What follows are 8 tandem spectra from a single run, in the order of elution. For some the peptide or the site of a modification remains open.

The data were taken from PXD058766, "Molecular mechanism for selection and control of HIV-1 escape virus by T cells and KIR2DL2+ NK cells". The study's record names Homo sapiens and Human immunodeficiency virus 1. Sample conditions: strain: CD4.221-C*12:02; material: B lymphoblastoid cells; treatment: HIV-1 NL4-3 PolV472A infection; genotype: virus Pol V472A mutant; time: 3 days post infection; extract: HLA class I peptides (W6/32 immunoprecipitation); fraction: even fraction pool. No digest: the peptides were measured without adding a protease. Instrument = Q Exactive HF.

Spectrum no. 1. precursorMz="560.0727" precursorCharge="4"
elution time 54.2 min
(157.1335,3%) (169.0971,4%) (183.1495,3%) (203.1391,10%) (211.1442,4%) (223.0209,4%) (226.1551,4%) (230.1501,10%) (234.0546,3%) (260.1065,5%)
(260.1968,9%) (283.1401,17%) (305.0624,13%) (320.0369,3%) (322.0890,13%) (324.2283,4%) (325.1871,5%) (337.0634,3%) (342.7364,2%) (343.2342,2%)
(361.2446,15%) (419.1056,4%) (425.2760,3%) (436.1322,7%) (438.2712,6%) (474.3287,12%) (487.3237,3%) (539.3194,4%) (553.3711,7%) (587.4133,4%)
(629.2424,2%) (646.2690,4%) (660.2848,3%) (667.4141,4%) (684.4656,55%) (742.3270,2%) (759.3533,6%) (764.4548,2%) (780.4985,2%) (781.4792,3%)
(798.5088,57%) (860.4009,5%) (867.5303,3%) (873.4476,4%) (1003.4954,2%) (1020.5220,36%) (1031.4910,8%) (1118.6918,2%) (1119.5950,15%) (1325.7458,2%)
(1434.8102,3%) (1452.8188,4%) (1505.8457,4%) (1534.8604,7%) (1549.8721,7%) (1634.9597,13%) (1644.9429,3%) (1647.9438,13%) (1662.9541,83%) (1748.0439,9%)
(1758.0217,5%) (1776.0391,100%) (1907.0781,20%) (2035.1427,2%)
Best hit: KPPKPVSKMRMATPLLMQAL - probable, 90%
Error: -0.2 ppm; Bonds covered: 7 of 19; Protein match: HLA class II histocompatibility antigen gamma chain (CD74, P04233); Measured neutral mass: 2236.262 Da
Peak labels:
(157.1335,3%)[unknown] (169.0971,4%)[unknown] (183.1495,3%)[unknown] (203.1391,10%)[y2] (211.1442,4%)[unknown] (223.0209,4%)[unknown] (226.1551,4%)[b2] (230.1501,10%)[unknown] (234.0546,3%)[unknown] (260.1065,5%)[unknown]
(260.1968,9%)[unknown] (283.1401,17%)[unknown] (305.0624,13%)[unknown] (320.0369,3%)[unknown] (322.0890,13%)[unknown] (324.2283,4%)[int(PLL)] (325.1871,5%)[unknown] (337.0634,3%)[unknown] (342.7364,2%)[unknown] (343.2342,2%)[unknown]
(361.2446,15%)[unknown] (419.1056,4%)[unknown] (425.2760,3%)[int(TPLL)] (436.1322,7%)[unknown] (438.2712,6%)[unknown] (474.3287,12%)[unknown] (487.3237,3%)[unknown] (539.3194,4%)[unknown] (553.3711,7%)[unknown] (587.4133,4%)[unknown]
(629.2424,2%)[unknown] (646.2690,4%)[unknown] (660.2848,3%)[unknown] (667.4141,4%)[unknown] (684.4656,55%)[unknown] (742.3270,2%)[unknown] (759.3533,6%)[unknown] (764.4548,2%)[unknown] (780.4985,2%)[unknown] (781.4792,3%)[unknown]
(798.5088,57%)[unknown] (860.4009,5%)[unknown] (867.5303,3%)[unknown] (873.4476,4%)[unknown] (1003.4954,2%)[unknown] (1020.5220,36%)[unknown] (1031.4910,8%)[unknown] (1118.6918,2%)[unknown] (1119.5950,15%)[unknown] (1325.7458,2%)[unknown]
(1434.8102,3%)[b13-H2O] (1452.8188,4%)[b13] (1505.8457,4%)[unknown] (1534.8604,7%)[unknown] (1549.8721,7%)[b14] (1634.9597,13%)[a15] (1644.9429,3%)[b15-H2O] (1647.9438,13%)[unknown] (1662.9541,83%)[b15] (1748.0439,9%)[a16]
(1758.0217,5%)[b16-H2O] (1776.0391,100%)[b16] (1907.0781,20%)[b17] (2035.1427,2%)[b18]

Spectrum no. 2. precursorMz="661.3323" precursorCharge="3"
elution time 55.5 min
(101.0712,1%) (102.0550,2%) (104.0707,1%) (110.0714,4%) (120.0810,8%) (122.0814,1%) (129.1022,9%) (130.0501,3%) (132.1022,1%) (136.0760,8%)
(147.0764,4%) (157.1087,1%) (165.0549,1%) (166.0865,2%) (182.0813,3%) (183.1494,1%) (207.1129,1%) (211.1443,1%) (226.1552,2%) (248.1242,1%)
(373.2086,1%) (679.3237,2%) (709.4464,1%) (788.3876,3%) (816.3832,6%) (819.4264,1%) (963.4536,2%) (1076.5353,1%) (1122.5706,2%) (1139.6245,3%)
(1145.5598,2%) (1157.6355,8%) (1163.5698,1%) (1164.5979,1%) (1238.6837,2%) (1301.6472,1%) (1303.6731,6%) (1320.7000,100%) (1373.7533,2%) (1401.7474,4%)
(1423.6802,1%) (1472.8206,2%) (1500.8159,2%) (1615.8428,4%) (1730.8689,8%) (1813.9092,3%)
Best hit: MRVEYHFLSPYVSPKE - probable, 90%
Error: -0.9 ppm; Bonds covered: 7 of 15; Protein match: Transferrin receptor protein 1 (TFRC, P02786); Measured neutral mass: 1980.975 Da
Peak labels:
(101.0712,1%)[unknown] (102.0550,2%)[imm E] (104.0707,1%)[unknown] (110.0714,4%)[imm H] (120.0810,8%)[imm F] (122.0814,1%)[unknown] (129.1022,9%)[unknown] (130.0501,3%)[y1-H2O] (132.1022,1%)[unknown] (136.0760,8%)[imm Y]
(147.0764,4%)[unknown] (157.1087,1%)[unknown] (165.0549,1%)[unknown] (166.0865,2%)[unknown] (182.0813,3%)[unknown] (183.1494,1%)[unknown] (207.1129,1%)[unknown] (211.1443,1%)[unknown] (226.1552,2%)[unknown] (248.1242,1%)[unknown]
(373.2086,1%)[y3] (679.3237,2%)[b5] (709.4464,1%)[unknown] (788.3876,3%)[a6] (816.3832,6%)[b6] (819.4264,1%)[y7] (963.4536,2%)[b7] (1076.5353,1%)[b8] (1122.5706,2%)[unknown] (1139.6245,3%)[unknown]
(1145.5598,2%)[b9-H2O] (1157.6355,8%)[unknown] (1163.5698,1%)[b9] (1164.5979,1%)[unknown] (1238.6837,2%)[unknown] (1301.6472,1%)[unknown] (1303.6731,6%)[y11] (1320.7000,100%)[unknown] (1373.7533,2%)[unknown] (1401.7474,4%)[unknown]
(1423.6802,1%)[b11] (1472.8206,2%)[unknown] (1500.8159,2%)[unknown] (1615.8428,4%)[unknown] (1730.8689,8%)[unknown] (1813.9092,3%)[unknown]

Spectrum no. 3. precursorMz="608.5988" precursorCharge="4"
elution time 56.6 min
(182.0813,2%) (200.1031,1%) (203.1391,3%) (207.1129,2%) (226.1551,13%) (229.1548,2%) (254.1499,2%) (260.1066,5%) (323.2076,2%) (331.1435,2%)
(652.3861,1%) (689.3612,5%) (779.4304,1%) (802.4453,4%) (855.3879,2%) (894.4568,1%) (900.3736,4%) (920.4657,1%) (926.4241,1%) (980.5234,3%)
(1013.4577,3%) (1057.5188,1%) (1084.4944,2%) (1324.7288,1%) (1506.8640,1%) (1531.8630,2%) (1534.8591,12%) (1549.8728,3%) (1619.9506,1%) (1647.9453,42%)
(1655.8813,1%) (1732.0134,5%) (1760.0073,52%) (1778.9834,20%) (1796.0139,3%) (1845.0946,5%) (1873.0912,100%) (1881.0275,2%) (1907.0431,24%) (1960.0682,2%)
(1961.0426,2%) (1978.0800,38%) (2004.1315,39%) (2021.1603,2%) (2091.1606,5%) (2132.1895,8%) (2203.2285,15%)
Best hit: PKPPKPVSKMRMATPLLMQALP - probable, 90%
Error: -0.7 ppm; Bonds covered: 8 of 21; Protein match: HLA class II histocompatibility antigen gamma chain (CD74, P04233); Measured neutral mass: 2430.366 Da
Peak labels:
(182.0813,2%)[unknown] (200.1031,1%)[int(QA)] (203.1391,3%)[unknown] (207.1129,2%)[unknown] (226.1551,13%)[b2] (229.1548,2%)[y2] (254.1499,2%)[unknown] (260.1066,5%)[int(MQ)] (323.2076,2%)[b3] (331.1435,2%)[int(MQA)]
(652.3861,1%)[unknown] (689.3612,5%)[unknown] (779.4304,1%)[unknown] (802.4453,4%)[unknown] (855.3879,2%)[unknown] (894.4568,1%)[unknown] (900.3736,4%)[unknown] (920.4657,1%)[unknown] (926.4241,1%)[unknown] (980.5234,3%)[unknown]
(1013.4577,3%)[unknown] (1057.5188,1%)[unknown] (1084.4944,2%)[unknown] (1324.7288,1%)[unknown] (1506.8640,1%)[unknown] (1531.8630,2%)[b14-H2O] (1534.8591,12%)[unknown] (1549.8728,3%)[b14] (1619.9506,1%)[unknown] (1647.9453,42%)[unknown]
(1655.8813,1%)[unknown] (1732.0134,5%)[a16] (1760.0073,52%)[b16] (1778.9834,20%)[unknown] (1796.0139,3%)[unknown] (1845.0946,5%)[a17] (1873.0912,100%)[b17] (1881.0275,2%)[unknown] (1907.0431,24%)[unknown] (1960.0682,2%)[unknown]
(1961.0426,2%)[unknown] (1978.0800,38%)[unknown] (2004.1315,39%)[b18] (2021.1603,2%)[unknown] (2091.1606,5%)[y19-H2O] (2132.1895,8%)[b19] (2203.2285,15%)[b20]

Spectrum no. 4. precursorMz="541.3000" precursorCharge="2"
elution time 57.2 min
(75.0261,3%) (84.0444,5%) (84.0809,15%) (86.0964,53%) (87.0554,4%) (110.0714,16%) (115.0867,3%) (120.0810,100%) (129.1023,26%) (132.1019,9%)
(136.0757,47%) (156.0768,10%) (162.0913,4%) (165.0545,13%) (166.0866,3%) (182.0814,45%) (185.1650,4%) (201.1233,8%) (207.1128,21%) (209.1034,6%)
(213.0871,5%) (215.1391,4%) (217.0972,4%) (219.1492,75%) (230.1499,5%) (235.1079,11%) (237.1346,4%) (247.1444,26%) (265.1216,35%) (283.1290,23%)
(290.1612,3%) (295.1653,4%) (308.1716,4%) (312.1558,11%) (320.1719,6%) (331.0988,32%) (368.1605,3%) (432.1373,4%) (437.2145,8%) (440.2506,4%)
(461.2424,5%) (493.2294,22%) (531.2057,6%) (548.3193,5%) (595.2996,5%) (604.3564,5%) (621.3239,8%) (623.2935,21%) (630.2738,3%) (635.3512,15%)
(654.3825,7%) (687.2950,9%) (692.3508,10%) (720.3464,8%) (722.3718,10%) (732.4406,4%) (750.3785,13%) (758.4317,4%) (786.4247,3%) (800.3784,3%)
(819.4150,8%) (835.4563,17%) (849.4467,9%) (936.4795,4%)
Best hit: FVITKPDVY - secure, 99%
Error: -0.1 ppm; Bonds covered: 5 of 8; Measured neutral mass: 1080.585 Da
Peak labels:
(75.0261,3%)[unknown] (84.0444,5%)[unknown] (84.0809,15%)[imm K-NH3] (86.0964,53%)[imm L/I] (87.0554,4%)[unknown] (110.0714,16%)[unknown] (115.0867,3%)[unknown] (120.0810,100%)[imm F] (129.1023,26%)[unknown] (132.1019,9%)[unknown]
(136.0757,47%)[imm Y] (156.0768,10%)[unknown] (162.0913,4%)[unknown] (165.0545,13%)[unknown] (166.0866,3%)[unknown] (182.0814,45%)[y1] (185.1650,4%)[unknown] (201.1233,8%)[unknown] (207.1128,21%)[unknown] (209.1034,6%)[unknown]
(213.0871,5%)[int(PD)] (215.1391,4%)[int(IT)] (217.0972,4%)[unknown] (219.1492,75%)[a2] (230.1499,5%)[int(TK)] (235.1079,11%)[unknown] (237.1346,4%)[unknown] (247.1444,26%)[b2] (265.1216,35%)[unknown] (283.1290,23%)[unknown]
(290.1612,3%)[unknown] (295.1653,4%)[unknown] (308.1716,4%)[unknown] (312.1558,11%)[int(PDV)] (320.1719,6%)[unknown] (331.0988,32%)[unknown] (368.1605,3%)[unknown] (432.1373,4%)[unknown] (437.2145,8%)[unknown] (440.2506,4%)[int(KPDV)]
(461.2424,5%)[unknown] (493.2294,22%)[y4] (531.2057,6%)[unknown] (548.3193,5%)[unknown] (595.2996,5%)[unknown] (604.3564,5%)[unknown] (621.3239,8%)[y5] (623.2935,21%)[unknown] (630.2738,3%)[unknown] (635.3512,15%)[unknown]
(654.3825,7%)[unknown] (687.2950,9%)[unknown] (692.3508,10%)[unknown] (720.3464,8%)[unknown] (722.3718,10%)[y6] (732.4406,4%)[unknown] (750.3785,13%)[unknown] (758.4317,4%)[unknown] (786.4247,3%)[unknown] (800.3784,3%)[unknown]
(819.4150,8%)[unknown] (835.4563,17%)[y7] (849.4467,9%)[unknown] (936.4795,4%)[unknown]
Apparently also in the isolation window: HAVEWPVVM[Oxidation]/2 at m/z 542.27, with 209.1034: b2, 265.1216: y2, 308.1716: b3, 437.2145: b4, 461.2424: y4, 623.2935: b5, 720.3464: b6, 819.4150: b7

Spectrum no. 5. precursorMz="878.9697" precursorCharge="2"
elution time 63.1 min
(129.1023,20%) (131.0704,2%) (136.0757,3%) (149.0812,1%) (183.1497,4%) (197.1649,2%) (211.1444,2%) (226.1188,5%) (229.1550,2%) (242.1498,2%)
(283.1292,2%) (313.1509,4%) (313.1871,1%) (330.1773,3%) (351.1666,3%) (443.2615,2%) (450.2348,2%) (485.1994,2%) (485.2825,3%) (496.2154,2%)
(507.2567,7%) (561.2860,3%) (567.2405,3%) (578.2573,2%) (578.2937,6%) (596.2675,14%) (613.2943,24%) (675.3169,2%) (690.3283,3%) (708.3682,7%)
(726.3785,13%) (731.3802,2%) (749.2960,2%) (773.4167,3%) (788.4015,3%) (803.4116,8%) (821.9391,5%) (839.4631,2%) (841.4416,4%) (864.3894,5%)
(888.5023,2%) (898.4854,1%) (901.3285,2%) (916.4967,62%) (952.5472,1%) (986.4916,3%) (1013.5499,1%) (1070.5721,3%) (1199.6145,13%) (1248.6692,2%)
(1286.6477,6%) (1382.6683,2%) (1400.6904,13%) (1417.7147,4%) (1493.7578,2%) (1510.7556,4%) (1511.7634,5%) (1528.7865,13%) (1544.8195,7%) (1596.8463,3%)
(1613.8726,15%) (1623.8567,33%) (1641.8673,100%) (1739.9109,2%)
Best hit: KGPMFELLPGESNKIP - secure, 99%
Error: +1.1 ppm; Bonds covered: 11 of 15; Protein match: Serglycin (SRGN, P10124); Measured neutral mass: 1755.925 Da
Peak labels:
(129.1023,20%)[unknown] (131.0704,2%)[unknown] (136.0757,3%)[unknown] (149.0812,1%)[unknown] (183.1497,4%)[unknown] (197.1649,2%)[unknown] (211.1444,2%)[y2-H2O] (226.1188,5%)[unknown] (229.1550,2%)[y2] (242.1498,2%)[unknown]
(283.1292,2%)[unknown] (313.1509,4%)[unknown] (313.1871,1%)[unknown] (330.1773,3%)[int(SNK)] (351.1666,3%)[unknown] (443.2615,2%)[int(SNKI)] (450.2348,2%)[b8-NH3++] (485.1994,2%)[int(PGESN)] (485.2825,3%)[unknown] (496.2154,2%)[unknown]
(507.2567,7%)[unknown] (561.2860,3%)[b5] (567.2405,3%)[unknown] (578.2573,2%)[unknown] (578.2937,6%)[unknown] (596.2675,14%)[unknown] (613.2943,24%)[int(PGESNK)] (675.3169,2%)[unknown] (690.3283,3%)[b6] (708.3682,7%)[unknown]
(726.3785,13%)[y7-H2O] (731.3802,2%)[int(PMFELL)] (749.2960,2%)[unknown] (773.4167,3%)[unknown] (788.4015,3%)[unknown] (803.4116,8%)[b7] (821.9391,5%)[unknown] (839.4631,2%)[unknown] (841.4416,4%)[y8] (864.3894,5%)[unknown]
(888.5023,2%)[a8] (898.4854,1%)[b8-H2O] (901.3285,2%)[unknown] (916.4967,62%)[b8] (952.5472,1%)[unknown] (986.4916,3%)[unknown] (1013.5499,1%)[b9] (1070.5721,3%)[b10] (1199.6145,13%)[b11] (1248.6692,2%)[unknown]
(1286.6477,6%)[b12] (1382.6683,2%)[b13-H2O] (1400.6904,13%)[b13] (1417.7147,4%)[unknown] (1493.7578,2%)[unknown] (1510.7556,4%)[unknown] (1511.7634,5%)[b14-NH3] (1528.7865,13%)[b14] (1544.8195,7%)[unknown] (1596.8463,3%)[unknown]
(1613.8726,15%)[a15] (1623.8567,33%)[b15-H2O] (1641.8673,100%)[b15] (1739.9109,2%)[unknown]

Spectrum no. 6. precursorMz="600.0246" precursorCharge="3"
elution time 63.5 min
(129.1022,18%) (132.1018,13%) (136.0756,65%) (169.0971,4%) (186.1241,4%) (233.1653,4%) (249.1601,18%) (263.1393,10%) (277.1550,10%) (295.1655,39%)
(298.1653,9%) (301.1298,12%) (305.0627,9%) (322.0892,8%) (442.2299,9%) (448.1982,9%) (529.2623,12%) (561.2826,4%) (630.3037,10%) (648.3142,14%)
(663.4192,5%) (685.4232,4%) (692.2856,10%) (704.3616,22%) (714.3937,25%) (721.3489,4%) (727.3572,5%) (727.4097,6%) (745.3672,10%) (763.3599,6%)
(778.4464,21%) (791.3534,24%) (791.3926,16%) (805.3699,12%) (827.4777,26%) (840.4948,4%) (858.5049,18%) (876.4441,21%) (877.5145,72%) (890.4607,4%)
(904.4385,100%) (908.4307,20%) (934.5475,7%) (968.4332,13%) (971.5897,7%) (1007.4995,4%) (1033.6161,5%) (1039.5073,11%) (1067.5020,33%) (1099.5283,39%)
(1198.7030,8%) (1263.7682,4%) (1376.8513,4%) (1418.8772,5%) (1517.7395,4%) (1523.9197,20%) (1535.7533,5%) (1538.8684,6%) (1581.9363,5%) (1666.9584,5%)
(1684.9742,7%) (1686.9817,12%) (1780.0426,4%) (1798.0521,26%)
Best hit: ERPFLAILGGAKVADKI - probable, 90%
Error: +0.4 ppm; Bonds covered: 5 of 16; Protein match: Phosphoglycerate kinase 1 (PGK1, P00558); Measured neutral mass: 1797.052 Da
Peak labels:
(129.1022,18%)[unknown] (132.1018,13%)[y1] (136.0756,65%)[unknown] (169.0971,4%)[unknown] (186.1241,4%)[unknown] (233.1653,4%)[unknown] (249.1601,18%)[unknown] (263.1393,10%)[unknown] (277.1550,10%)[unknown] (295.1655,39%)[unknown]
(298.1653,9%)[unknown] (301.1298,12%)[unknown] (305.0627,9%)[unknown] (322.0892,8%)[unknown] (442.2299,9%)[unknown] (448.1982,9%)[unknown] (529.2623,12%)[unknown] (561.2826,4%)[unknown] (630.3037,10%)[unknown] (648.3142,14%)[unknown]
(663.4192,5%)[unknown] (685.4232,4%)[unknown] (692.2856,10%)[unknown] (704.3616,22%)[unknown] (714.3937,25%)[b6] (721.3489,4%)[unknown] (727.3572,5%)[unknown] (727.4097,6%)[unknown] (745.3672,10%)[unknown] (763.3599,6%)[unknown]
(778.4464,21%)[unknown] (791.3534,24%)[unknown] (791.3926,16%)[unknown] (805.3699,12%)[unknown] (827.4777,26%)[b7] (840.4948,4%)[y9-H2O] (858.5049,18%)[y9] (876.4441,21%)[unknown] (877.5145,72%)[unknown] (890.4607,4%)[unknown]
(904.4385,100%)[unknown] (908.4307,20%)[unknown] (934.5475,7%)[unknown] (968.4332,13%)[unknown] (971.5897,7%)[y10] (1007.4995,4%)[unknown] (1033.6161,5%)[unknown] (1039.5073,11%)[unknown] (1067.5020,33%)[unknown] (1099.5283,39%)[unknown]
(1198.7030,8%)[unknown] (1263.7682,4%)[unknown] (1376.8513,4%)[unknown] (1418.8772,5%)[unknown] (1517.7395,4%)[unknown] (1523.9197,20%)[unknown] (1535.7533,5%)[unknown] (1538.8684,6%)[b15] (1581.9363,5%)[unknown] (1666.9584,5%)[b16]
(1684.9742,7%)[unknown] (1686.9817,12%)[unknown] (1780.0426,4%)[unknown] (1798.0521,26%)[parent]
Apparently also in the isolation window: YHFLSPYVSPKESPF/3 at m/z 599.97, with 263.1393: y2, 301.1298: b2, 448.1982: b3, 561.2826: b4, 648.3142: b5, 704.3616: y6, 745.3672: b6, 791.3926: y7, 890.4607: y8, 908.4307: b7, 1007.4995: b8, 1535.7533: b13

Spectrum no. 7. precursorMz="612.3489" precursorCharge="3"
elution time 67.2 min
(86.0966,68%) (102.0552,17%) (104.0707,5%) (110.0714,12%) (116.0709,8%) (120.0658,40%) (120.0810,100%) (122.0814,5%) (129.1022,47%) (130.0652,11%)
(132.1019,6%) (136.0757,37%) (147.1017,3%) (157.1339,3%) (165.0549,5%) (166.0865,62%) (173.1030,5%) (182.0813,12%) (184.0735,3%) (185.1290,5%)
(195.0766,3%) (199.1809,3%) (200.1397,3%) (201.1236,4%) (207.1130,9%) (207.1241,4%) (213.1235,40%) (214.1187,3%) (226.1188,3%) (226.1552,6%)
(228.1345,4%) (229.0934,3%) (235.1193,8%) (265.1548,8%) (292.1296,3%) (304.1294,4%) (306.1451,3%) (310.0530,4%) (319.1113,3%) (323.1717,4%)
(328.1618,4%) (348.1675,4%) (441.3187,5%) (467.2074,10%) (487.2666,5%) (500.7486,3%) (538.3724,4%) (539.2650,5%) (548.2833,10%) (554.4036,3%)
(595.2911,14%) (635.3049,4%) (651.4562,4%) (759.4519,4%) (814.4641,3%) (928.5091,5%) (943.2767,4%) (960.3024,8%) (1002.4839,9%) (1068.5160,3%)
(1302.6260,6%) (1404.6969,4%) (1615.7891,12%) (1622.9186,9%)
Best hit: KDLDYYGTLLKKLAPP - uncertain, 60%
Measured neutral mass: 1834.025 Da
Peak labels:
(86.0966,68%)[imm L/I] (102.0552,17%)[unknown] (104.0707,5%)[unknown] (110.0714,12%)[unknown] (116.0709,8%)[y1] (120.0658,40%)[unknown] (120.0810,100%)[unknown] (122.0814,5%)[unknown] (129.1022,47%)[unknown] (130.0652,11%)[unknown]
(132.1019,6%)[unknown] (136.0757,37%)[imm Y] (147.1017,3%)[unknown] (157.1339,3%)[unknown] (165.0549,5%)[unknown] (166.0865,62%)[unknown] (173.1030,5%)[unknown] (182.0813,12%)[unknown] (184.0735,3%)[unknown] (185.1290,5%)[unknown]
(195.0766,3%)[unknown] (199.1809,3%)[unknown] (200.1397,3%)[unknown] (201.1236,4%)[unknown] (207.1130,9%)[unknown] (207.1241,4%)[unknown] (213.1235,40%)[y2] (214.1187,3%)[unknown] (226.1188,3%)[b2-H2O] (226.1552,6%)[unknown]
(228.1345,4%)[unknown] (229.0934,3%)[unknown] (235.1193,8%)[unknown] (265.1548,8%)[unknown] (292.1296,3%)[unknown] (304.1294,4%)[unknown] (306.1451,3%)[unknown] (310.0530,4%)[unknown] (319.1113,3%)[unknown] (323.1717,4%)[unknown]
(328.1618,4%)[unknown] (348.1675,4%)[unknown] (441.3187,5%)[int(KKLA)] (467.2074,10%)[unknown] (487.2666,5%)[unknown] (500.7486,3%)[unknown] (538.3724,4%)[unknown] (539.2650,5%)[unknown] (548.2833,10%)[unknown] (554.4036,3%)[unknown]
(595.2911,14%)[unknown] (635.3049,4%)[b5] (651.4562,4%)[unknown] (759.4519,4%)[unknown] (814.4641,3%)[unknown] (928.5091,5%)[unknown] (943.2767,4%)[unknown] (960.3024,8%)[unknown] (1002.4839,9%)[unknown] (1068.5160,3%)[unknown]
(1302.6260,6%)[unknown] (1404.6969,4%)[unknown] (1615.7891,12%)[unknown] (1622.9186,9%)[b14]
Apparently also in the isolation window: NPKFASEFFPHVVDVT/3 at m/z 611.98, with 120.0658: y1, 487.2666: b4, 1068.5160: b9, 1302.6260: b11, 1615.7891: b14

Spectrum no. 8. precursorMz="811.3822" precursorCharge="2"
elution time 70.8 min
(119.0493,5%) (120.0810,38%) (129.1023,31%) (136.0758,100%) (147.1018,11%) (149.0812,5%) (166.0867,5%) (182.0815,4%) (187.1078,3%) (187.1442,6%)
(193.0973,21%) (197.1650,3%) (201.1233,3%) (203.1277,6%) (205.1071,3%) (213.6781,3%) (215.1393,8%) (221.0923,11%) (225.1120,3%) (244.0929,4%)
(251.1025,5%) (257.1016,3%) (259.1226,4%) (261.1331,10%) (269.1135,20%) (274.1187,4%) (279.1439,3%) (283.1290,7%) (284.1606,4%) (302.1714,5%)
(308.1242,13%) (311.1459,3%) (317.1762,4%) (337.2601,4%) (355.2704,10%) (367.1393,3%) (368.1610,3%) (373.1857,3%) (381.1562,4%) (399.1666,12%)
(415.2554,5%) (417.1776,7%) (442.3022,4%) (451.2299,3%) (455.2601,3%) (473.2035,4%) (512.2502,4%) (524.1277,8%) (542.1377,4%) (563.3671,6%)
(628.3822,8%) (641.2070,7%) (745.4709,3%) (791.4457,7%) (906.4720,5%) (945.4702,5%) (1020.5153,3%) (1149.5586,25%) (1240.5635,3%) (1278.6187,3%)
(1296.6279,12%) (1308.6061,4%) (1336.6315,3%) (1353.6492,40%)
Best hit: KLISWYDNEFGYS - secure, 99%
Error: +2.4 ppm; Bonds covered: 9 of 12; Protein match: Glyceraldehyde-3-phosphate dehydrogenase (GAPDH, P04406); Measured neutral mass: 1620.750 Da
Peak labels:
(119.0493,5%)[unknown] (120.0810,38%)[imm F] (129.1023,31%)[unknown] (136.0758,100%)[imm Y] (147.1018,11%)[unknown] (149.0812,5%)[unknown] (166.0867,5%)[unknown] (182.0815,4%)[unknown] (187.1078,3%)[unknown] (187.1442,6%)[unknown]
(193.0973,21%)[int(GY-CO)] (197.1650,3%)[unknown] (201.1233,3%)[int(IS)] (203.1277,6%)[unknown] (205.1071,3%)[unknown] (213.6781,3%)[unknown] (215.1393,8%)[unknown] (221.0923,11%)[int(GY)] (225.1120,3%)[unknown] (244.0929,4%)[int(NE)]
(251.1025,5%)[y2-H2O] (257.1016,3%)[unknown] (259.1226,4%)[unknown] (261.1331,10%)[unknown] (269.1135,20%)[y2] (274.1187,4%)[int(SW)] (279.1439,3%)[unknown] (283.1290,7%)[unknown] (284.1606,4%)[unknown] (302.1714,5%)[unknown]
(308.1242,13%)[y3-H2O] (311.1459,3%)[unknown] (317.1762,4%)[unknown] (337.2601,4%)[b3-H2O] (355.2704,10%)[b3] (367.1393,3%)[unknown] (368.1610,3%)[int(FGY)] (373.1857,3%)[unknown] (381.1562,4%)[unknown] (399.1666,12%)[unknown]
(415.2554,5%)[unknown] (417.1776,7%)[unknown] (442.3022,4%)[b4] (451.2299,3%)[unknown] (455.2601,3%)[unknown] (473.2035,4%)[y4] (512.2502,4%)[unknown] (524.1277,8%)[unknown] (542.1377,4%)[unknown] (563.3671,6%)[unknown]
(628.3822,8%)[b5] (641.2070,7%)[unknown] (745.4709,3%)[unknown] (791.4457,7%)[b6] (906.4720,5%)[b7] (945.4702,5%)[unknown] (1020.5153,3%)[b8] (1149.5586,25%)[b9] (1240.5635,3%)[unknown] (1278.6187,3%)[b10-H2O]
(1296.6279,12%)[b10] (1308.6061,4%)[unknown] (1336.6315,3%)[b11-NH3] (1353.6492,40%)[b11]